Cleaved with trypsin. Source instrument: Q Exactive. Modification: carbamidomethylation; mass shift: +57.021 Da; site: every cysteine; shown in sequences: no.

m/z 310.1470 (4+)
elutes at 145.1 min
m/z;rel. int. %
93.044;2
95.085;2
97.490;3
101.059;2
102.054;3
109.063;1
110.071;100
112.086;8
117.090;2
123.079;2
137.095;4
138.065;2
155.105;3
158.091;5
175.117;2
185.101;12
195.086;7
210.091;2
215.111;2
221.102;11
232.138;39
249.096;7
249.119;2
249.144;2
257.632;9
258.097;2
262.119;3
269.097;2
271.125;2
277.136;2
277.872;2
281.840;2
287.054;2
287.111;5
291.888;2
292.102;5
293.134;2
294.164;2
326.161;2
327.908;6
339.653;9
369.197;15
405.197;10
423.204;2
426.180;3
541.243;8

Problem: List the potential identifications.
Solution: EHRHHGDHGR [firm, 99%]

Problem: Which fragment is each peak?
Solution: a(1) at 102.054, H immonium at 110.071, R-NH3 immonium at 112.086, y(1)-NH3 at 158.091, y(1) at 175.117, y(3)++ at 185.101, int(HG) at 195.086, y(2)-NH3 at 215.111, y(2) at 232.138, b(2)-H2O at 249.096, y(5)-H2O++ at 262.119, y(5)++ at 271.125, int(HR) at 294.164, y(6)++ at 339.653, y(3) at 369.197, b(3)-H2O at 405.197, b(3) at 423.204, b(7)-H2O++ at 426.180, y(5) at 541.243

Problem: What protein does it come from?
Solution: Protein bassoon (Bsn, O88778, Rattus norvegicus), residues 3638 to 3647; it is shared, with other genes numbering 2.

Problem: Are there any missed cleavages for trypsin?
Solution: The number of missed sites is 1: after R3.